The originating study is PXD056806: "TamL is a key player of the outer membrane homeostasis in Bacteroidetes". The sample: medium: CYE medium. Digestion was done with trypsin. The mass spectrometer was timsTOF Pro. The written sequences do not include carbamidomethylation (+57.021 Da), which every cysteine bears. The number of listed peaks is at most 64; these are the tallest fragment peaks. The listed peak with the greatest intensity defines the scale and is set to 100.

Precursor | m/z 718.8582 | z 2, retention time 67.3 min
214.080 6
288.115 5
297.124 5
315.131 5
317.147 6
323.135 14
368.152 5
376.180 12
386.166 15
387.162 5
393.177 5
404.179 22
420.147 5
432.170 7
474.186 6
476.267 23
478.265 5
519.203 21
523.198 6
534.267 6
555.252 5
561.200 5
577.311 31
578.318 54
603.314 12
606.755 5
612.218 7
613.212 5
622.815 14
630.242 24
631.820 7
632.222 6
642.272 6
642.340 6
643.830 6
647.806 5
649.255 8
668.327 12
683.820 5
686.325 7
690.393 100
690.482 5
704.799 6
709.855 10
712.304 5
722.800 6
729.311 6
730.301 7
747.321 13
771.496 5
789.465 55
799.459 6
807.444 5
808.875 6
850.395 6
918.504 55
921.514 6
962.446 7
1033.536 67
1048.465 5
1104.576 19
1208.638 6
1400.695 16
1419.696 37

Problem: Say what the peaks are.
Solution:
y4 476.267
y5 +T 577.311
y6 +L 690.393
y7 +V 789.465
y8 +E 918.504
y9 +D 1033.536
y10 +A 1104.576
y11++ +T 603.314
y12++ +G 631.820
b5 404.179
b6 +D 519.203
b8 +EV 747.321
y12-H2O++ 622.815
b3-H2O 214.080
b4-H2O 315.131
b5-H2O 386.166
b7-H2O 630.242
b8-H2O 729.311
a5 376.180
parent-H2O++ 709.855
SGTA internal 317.147

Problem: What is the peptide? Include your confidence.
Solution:
- SSGTADEVLTGMLR - secure